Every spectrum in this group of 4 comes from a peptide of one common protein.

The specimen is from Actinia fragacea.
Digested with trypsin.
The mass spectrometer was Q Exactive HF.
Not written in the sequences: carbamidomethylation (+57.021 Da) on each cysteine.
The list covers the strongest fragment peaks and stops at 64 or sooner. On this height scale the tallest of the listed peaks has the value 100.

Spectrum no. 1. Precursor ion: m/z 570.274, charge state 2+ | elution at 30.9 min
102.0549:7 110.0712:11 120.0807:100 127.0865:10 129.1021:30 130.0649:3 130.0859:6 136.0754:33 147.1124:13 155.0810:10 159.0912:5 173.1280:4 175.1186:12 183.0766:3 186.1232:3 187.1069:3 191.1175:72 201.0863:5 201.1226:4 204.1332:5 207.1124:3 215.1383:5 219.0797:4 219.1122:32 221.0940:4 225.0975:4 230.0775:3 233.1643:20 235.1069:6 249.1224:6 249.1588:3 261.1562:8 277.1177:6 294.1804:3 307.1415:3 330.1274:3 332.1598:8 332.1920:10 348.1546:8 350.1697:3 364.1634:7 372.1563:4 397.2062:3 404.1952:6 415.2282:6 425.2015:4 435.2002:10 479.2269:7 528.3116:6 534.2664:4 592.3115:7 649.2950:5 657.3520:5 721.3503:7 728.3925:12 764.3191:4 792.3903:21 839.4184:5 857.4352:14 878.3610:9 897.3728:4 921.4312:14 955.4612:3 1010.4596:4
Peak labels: [(120.0807, "imm F"), (191.1175, "a2"), (219.1122, "b2"), (129.1021, "y1-H2O"), (792.3903, "y7"), (857.4352, "y8-CH4SO"), (921.4312, "y8"), (147.1124, "y1"), (728.3925, "y7-CH4SO"), (332.1920, "y3"), (348.1546, "b3"), (261.1562, "y2"), (592.3115, "y5"), (479.2269, "y4"), (102.0549, "imm E"), (721.3503, "y6"), (130.0859, "y1-NH3"), (277.1177, "FE internal"), (249.1224, "FE-CO internal"), (415.2282, "y4-CH4SO"), (528.3116, "y5-CH4SO"), (201.0863, "EA internal"), (657.3520, "y6-CH4SO"), (219.0797, "M(+15.99)A internal"), (183.0766, "EA-H2O internal"), (330.1274, "EAE internal")]
Peptide: AFEAELM(+15.99)ANK (confident)

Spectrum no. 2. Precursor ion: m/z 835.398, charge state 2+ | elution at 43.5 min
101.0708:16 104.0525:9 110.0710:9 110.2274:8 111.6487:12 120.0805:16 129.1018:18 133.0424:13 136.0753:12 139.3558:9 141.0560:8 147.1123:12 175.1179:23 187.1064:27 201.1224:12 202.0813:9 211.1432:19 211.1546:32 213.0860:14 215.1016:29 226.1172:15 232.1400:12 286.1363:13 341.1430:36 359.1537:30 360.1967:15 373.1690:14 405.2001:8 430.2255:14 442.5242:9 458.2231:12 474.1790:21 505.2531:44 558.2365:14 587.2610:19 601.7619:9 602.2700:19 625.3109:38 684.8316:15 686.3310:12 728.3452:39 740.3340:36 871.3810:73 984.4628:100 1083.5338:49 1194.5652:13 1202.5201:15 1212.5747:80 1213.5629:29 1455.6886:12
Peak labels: [(984.4628, "y8"), (1212.5747, "y10"), (871.3810, "y7"), (1083.5338, "y9"), (728.3452, "y13++"), (625.3109, "y5"), (740.3340, "y6"), (341.1430, "b4-H2O"), (359.1537, "b4"), (215.1016, "b2"), (187.1064, "a2"), (175.1179, "y1"), (587.2610, "b6"), (101.0708, "imm Q"), (360.1967, "y3"), (684.8316, "y12++"), (373.1690, "SGVE internal"), (430.2255, "a5"), (1194.5652, "y10-H2O"), (286.1363, "GVE internal"), (232.1400, "y2"), (1455.6886, "y13"), (686.3310, "b7"), (458.2231, "b5"), (110.0710, "imm H"), (104.0525, "imm M")]
Peptide: DVSGVEVLMDQHQGR (confident)

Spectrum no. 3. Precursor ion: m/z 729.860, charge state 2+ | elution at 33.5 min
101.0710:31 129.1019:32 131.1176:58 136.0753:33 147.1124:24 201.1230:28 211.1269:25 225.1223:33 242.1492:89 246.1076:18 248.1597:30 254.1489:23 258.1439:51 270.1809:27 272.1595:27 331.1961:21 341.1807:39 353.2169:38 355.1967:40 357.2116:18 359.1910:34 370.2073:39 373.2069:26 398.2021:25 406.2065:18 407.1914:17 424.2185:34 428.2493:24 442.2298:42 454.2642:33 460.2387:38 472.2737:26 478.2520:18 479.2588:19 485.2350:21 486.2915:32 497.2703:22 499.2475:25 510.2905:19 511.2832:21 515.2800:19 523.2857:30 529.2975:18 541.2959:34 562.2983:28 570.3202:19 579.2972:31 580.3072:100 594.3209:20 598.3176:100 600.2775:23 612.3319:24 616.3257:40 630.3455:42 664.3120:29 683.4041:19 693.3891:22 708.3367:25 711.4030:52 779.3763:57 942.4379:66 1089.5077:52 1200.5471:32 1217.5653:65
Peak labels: [(242.1492, "b2"), (942.4379, "y8"), (1217.5653, "y10"), (779.3763, "y7"), (1089.5077, "y9"), (370.2073, "b3"), (460.2387, "y4-H2O"), (359.1910, "y3-H2O"), (136.0753, "imm Y"), (225.1223, "b2-NH3"), (1200.5471, "y10-NH3"), (129.1019, "y1-H2O"), (101.0710, "imm Q"), (579.2972, "y5"), (248.1597, "y2"), (664.3120, "y11-H2O++"), (708.3367, "y6"), (147.1124, "y1"), (600.2775, "y10-H2O++"), (478.2520, "y4")]
Peptide: LQQFYAETTETK (confident)

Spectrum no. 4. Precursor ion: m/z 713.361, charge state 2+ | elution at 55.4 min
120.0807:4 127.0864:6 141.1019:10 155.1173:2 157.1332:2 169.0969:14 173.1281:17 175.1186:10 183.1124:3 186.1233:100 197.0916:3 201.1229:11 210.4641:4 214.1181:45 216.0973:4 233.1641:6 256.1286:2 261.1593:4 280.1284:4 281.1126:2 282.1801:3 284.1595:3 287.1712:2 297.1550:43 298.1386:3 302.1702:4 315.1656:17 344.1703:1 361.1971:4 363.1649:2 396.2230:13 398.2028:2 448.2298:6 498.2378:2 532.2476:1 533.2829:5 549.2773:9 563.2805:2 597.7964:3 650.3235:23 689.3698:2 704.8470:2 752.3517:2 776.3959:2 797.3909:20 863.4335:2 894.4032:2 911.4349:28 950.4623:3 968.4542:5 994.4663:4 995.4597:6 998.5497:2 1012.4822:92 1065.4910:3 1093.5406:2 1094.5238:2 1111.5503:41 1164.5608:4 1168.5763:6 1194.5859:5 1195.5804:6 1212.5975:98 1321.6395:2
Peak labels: [(186.1233, "a2"), (1212.5975, "y10"), (1012.4822, "y8"), (214.1181, "b2"), (297.1550, "b3-H2O"), (1111.5503, "y9"), (911.4349, "y7"), (650.3235, "y5"), (797.3909, "y6"), (315.1656, "b3"), (173.1281, "VT-CO internal"), (396.2230, "b4-H2O"), (201.1229, "VT internal"), (175.1186, "y1"), (549.2773, "y4"), (1195.5804, "y10-NH3"), (995.4597, "y8-NH3"), (448.2298, "y3"), (1194.5859, "y10-H2O"), (361.1971, "y2"), (120.0807, "imm F"), (216.0973, "TN internal"), (994.4663, "y8-H2O"), (302.1702, "TVT internal"), (597.7964, "y10-H2O++"), (197.0916, "b2-NH3"), (183.1124, "VT-H2O internal"), (298.1386, "b3-NH3"), (284.1595, "TVT-H2O internal"), (1094.5238, "y9-NH3"), (363.1649, "TNF internal"), (894.4032, "y7-NH3"), (776.3959, "b7"), (287.1712, "a3"), (1093.5406, "y9-H2O"), (704.8470, "parent-NH3++"), (532.2476, "y4-NH3"), (344.1703, "y2-NH3")]
Peptide: NVTVTNFTTSWR (confident)

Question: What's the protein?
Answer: Spectrin beta chain (LOC116290061, A0A6P8HCV3, Actinia tenebrosa).